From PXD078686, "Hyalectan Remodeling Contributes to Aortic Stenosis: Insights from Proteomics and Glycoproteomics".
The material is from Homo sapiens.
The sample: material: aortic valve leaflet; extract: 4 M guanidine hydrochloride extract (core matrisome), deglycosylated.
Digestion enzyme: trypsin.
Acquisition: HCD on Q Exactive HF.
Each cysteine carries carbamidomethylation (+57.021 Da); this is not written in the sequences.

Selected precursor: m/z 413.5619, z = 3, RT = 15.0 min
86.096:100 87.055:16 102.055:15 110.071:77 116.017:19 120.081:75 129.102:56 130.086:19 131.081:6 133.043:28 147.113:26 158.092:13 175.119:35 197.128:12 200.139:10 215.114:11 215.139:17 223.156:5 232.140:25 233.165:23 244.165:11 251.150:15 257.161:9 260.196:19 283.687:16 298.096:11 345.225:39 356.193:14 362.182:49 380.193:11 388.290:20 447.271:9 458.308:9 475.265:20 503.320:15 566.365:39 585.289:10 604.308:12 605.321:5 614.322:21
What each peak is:
86.10  L/I immonium
87.06  N immonium
102.06  a(1)
110.07  H immonium
129.10  y(1)-H2O
130.09  y(1)-NH3
147.11  y(1)
215.14  a(2)
223.16  internal IH-CO
251.15  internal IH
260.20  y(2)
362.18  b(3)-H2O
380.19  b(3)
388.29  y(3)
475.27  b(4)-H2O
503.32  y(4)
604.31  b(5)-H2O
Ranking:
1) EIHLENN[+0.9840]KLK | good
Monoisotopic mass: 1237.6667 Da
Share of listed intensity explained: 52%
From protein: Asporin (ASPN, Q9BXN1)
Organism: Homo sapiens
Observed mass: 1237.664 Da
Stretches of unproven order: E1-H3, L4-N6